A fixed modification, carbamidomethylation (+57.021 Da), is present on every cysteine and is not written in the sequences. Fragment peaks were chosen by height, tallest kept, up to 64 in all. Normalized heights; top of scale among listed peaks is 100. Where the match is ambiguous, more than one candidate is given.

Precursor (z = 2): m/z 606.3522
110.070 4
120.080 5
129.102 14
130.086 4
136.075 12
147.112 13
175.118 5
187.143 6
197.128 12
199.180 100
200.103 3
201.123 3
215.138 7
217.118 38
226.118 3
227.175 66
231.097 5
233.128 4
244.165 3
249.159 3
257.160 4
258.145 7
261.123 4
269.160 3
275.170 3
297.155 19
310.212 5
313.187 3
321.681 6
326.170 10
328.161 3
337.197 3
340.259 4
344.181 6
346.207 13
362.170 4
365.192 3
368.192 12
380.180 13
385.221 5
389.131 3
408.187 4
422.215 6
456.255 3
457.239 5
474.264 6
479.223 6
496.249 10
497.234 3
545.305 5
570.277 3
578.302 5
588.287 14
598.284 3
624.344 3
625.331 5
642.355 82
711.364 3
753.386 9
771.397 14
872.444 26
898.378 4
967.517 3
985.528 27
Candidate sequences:
1. LILTEPAQAQK | 0.99
Cleavages seen: 9 of 10
Source protein: Integrator complex subunit 3 (INTS3, Q68E01)
Location: 96-106
Protein's organism: Homo sapiens
Neutral mass: 1210.690 Da
Stretches of unproven order: none
Peak assignments: 147.112: y1, 275.170: y2, 346.207: y3, 474.264: y4, 545.305: y5, 642.355: y6, 321.681: y6²⁺, 771.397: y7, 872.444: y8, 985.528: y9, 227.175: b2, 340.259: b3, 129.102: y1-H2O, 130.086: y1-NH3, 257.160: y2-H2O, 258.145: y2-NH3, 456.255: y4-H2O, 457.239: y4-NH3, 625.331: y6-NH3, 753.386: y7-H2O, 967.517: y9-H2O, 199.180: a2, 187.143: int LT-CO, 197.128: int LT-H2O, 200.103: int AQ, 215.138: int LT, 231.097: int TE, 297.155: int PAQ, 326.170: int LTE-H2O, 328.161: int QAQ, 344.181: int LTE, 368.192: int PAQA, 496.249: int PAQAQ

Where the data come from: The specimen is from Homo sapiens. Sample conditions: clinical group: histologically normal; time: adult; material: B cells; extract: basic reversed-phase peptide fractionation; method: basic reversed-phase fractionation, LTQ Orbitrap Elite; fraction: 14. Which fragmentation method? HCD.